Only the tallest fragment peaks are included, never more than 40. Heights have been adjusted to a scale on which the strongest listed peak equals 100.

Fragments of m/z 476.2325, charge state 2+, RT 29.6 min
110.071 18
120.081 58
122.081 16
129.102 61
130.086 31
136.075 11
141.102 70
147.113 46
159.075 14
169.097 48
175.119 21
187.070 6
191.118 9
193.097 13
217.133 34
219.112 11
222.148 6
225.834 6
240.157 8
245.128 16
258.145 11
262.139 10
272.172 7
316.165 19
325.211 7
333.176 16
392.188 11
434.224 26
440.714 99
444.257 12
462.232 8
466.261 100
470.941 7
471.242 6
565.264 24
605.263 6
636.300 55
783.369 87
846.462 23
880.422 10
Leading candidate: APFAMTGEK (0.99)
Modifications: none
Theoretical neutral mass: 950.4532 Da
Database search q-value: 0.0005
Source protein: SWI/SNF-related matrix-associated actin-dependent regulator of chromatin subfamily A member 4 (SMARCA4, P51532)
Organism: Homo sapiens
Measured neutral mass: 950.450 Da
Specificity: one end was not made by the enzyme
Peak assignments: 120.08 [immonium F], 129.10 [y1-H2O], 130.09 [y1-NH3], 141.10 [a2], 147.11 [y1], 159.08 [internal TG], 169.10 [b2], 187.07 [internal GE], 191.12 [internal FA-CO], 217.13 [internal PF-CO], 219.11 [internal FA], 245.13 [internal PF], 258.15 [y2-H2O], 316.17 [b3], 333.18 [y3], 392.19 [y7²⁺], 434.22 [y4], 440.71 [y8²⁺], 565.26 [y5], 636.30 [y6], 783.37 [y7], 880.42 [y8]

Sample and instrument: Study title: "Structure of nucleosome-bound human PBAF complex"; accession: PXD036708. Sample organism: Homo sapiens. The enzyme used for digestion was trypsin. Fragmentation by HCD; spectra measured on Q Exactive.